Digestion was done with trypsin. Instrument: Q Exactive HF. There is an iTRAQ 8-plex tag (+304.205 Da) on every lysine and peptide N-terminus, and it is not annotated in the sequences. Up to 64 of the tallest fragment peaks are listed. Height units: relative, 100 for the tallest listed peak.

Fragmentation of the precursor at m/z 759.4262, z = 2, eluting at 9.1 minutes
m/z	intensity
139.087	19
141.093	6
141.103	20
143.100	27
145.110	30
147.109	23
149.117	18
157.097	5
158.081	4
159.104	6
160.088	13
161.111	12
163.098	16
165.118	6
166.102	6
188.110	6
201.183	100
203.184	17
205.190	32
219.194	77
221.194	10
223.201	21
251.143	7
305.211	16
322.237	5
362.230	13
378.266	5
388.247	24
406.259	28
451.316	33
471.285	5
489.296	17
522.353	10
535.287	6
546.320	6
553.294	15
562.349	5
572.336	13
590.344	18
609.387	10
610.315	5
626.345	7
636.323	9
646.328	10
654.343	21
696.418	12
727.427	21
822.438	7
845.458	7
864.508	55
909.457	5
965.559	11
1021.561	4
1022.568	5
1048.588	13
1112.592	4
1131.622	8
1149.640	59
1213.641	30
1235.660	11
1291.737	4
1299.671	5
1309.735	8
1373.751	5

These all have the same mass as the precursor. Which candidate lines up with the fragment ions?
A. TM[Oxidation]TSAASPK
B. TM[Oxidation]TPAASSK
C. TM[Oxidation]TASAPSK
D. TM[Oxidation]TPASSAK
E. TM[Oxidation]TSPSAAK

Which one? D, TM[Oxidation]TPASSAK. Matches among the b and y ions: 7 for A, 9 for B, 7 for C, 12 for D and 8 for E.

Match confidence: confident
Peak labels:
mz,ion
451.316,y1
522.353,y2
609.387,y3
696.418,y4
864.508,y6
965.559,y7
1112.592,y8
406.259,b1
553.294,b2
654.343,b3
822.438,b5
909.457,b6
1048.588,y8-CH4SO
489.296,b2-CH4SO
535.287,b2-H2O
590.344,b3-CH4SO
378.266,a1
626.345,a3
727.427,p-CH4SO(2+)
305.211,intact tag